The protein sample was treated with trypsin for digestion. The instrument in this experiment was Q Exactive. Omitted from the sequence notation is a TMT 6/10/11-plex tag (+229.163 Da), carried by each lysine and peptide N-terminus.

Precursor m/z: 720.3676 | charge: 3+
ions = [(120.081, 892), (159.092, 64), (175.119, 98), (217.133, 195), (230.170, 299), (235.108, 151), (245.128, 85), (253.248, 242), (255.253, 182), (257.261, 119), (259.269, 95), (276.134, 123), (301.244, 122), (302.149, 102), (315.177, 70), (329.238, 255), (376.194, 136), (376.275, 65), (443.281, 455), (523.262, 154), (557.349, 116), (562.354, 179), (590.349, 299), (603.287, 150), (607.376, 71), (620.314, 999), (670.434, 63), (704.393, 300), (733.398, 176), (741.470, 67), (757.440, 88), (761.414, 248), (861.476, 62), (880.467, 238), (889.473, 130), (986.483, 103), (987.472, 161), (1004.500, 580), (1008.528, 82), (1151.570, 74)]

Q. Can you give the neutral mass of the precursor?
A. The expression (m/z − 1.00728) × 3 evaluates to 2158.081 Da.

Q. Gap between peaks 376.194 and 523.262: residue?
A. The gap is 147.068, which matches phenylalanine (F), residue mass 147.068.

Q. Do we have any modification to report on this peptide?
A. The answer is no.

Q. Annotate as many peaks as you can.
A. 120.081: imm F | 175.119: y1 | 217.133: PF-CO internal | 230.170: cleaved tag | 245.128: PF internal | 276.134: FQ internal | 301.244: a1 | 302.149: y3-NH3 | 329.238: b1 | 376.194: y4 | 443.281: b2 | 523.262: y5 | 562.354: a3 | 590.349: b3 | 603.287: y6-NH3 | 620.314: y6 | 704.393: b4 | 733.398: y7 | 761.414: b5 | 861.476: a6 | 880.467: y8 | 889.473: b6 | 986.483: b7-H2O | 987.472: b7-NH3 | 1004.500: b7 | 1008.528: y9 | 1151.570: b8

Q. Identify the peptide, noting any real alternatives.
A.
- VNFNGQDFQFIPFGSGR: confident

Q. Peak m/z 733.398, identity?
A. The annotation at m/z 733.398 is y7, which stands for the last 7 residues (IPFGSGR), charge 1+.

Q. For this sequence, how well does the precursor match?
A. Error +0.5 ppm vs. calculated m/z 720.3672.

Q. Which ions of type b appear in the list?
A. b1, b2, b3, b4, b5, b6, b7 and b8.